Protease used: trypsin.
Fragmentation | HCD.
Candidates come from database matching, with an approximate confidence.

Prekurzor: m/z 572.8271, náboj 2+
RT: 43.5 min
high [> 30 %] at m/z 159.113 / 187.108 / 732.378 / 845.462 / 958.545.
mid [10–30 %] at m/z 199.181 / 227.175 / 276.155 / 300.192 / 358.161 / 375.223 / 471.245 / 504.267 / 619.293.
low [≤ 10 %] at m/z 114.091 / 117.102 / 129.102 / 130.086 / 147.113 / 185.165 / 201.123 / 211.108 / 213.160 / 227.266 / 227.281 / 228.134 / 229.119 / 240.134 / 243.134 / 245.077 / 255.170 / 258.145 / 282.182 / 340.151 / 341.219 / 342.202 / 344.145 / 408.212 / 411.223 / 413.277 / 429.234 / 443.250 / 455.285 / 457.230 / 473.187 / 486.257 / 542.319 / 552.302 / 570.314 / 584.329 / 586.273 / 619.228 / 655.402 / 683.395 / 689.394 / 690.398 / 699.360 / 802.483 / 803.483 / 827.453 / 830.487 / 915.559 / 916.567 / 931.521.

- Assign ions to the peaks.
  147.113 → y(1)
276.155 → y(2)
375.223 → y(3)
504.267 → y(4)
619.293 → y(5)
732.378 → y(6)
845.462 → y(7)
958.545 → y(8)
187.108 → b(2)
300.192 → b(3)
413.277 → b(4)
129.102 → y(1)-H2O
130.086 → y(1)-NH3
258.145 → y(2)-H2O
486.257 → y(4)-H2O
827.453 → y(7)-H2O
282.182 → b(3)-H2O
159.113 → a(2)
185.165 → internal VI-CO
199.181 → internal IL-CO
201.123 → internal LD-CO
213.160 → internal VI
227.175 → internal IL
229.119 → internal LD
245.077 → internal DE
340.151 → internal LDE-H2O
342.202 → internal LLD
344.145 → internal DEV
358.161 → internal LDE
455.285 → internal ILLD
457.230 → internal LDEV
471.245 → internal LLDE
473.187 → internal DEVE

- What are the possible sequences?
  SVILLDEVEK
Match confidence: confident

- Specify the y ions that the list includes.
  y1, y2, y3, y4, y5, y6, y7 and y8.

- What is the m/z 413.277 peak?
  It is b(4) at m/z 413.277: the first 4 residues (SVIL), charge 1+.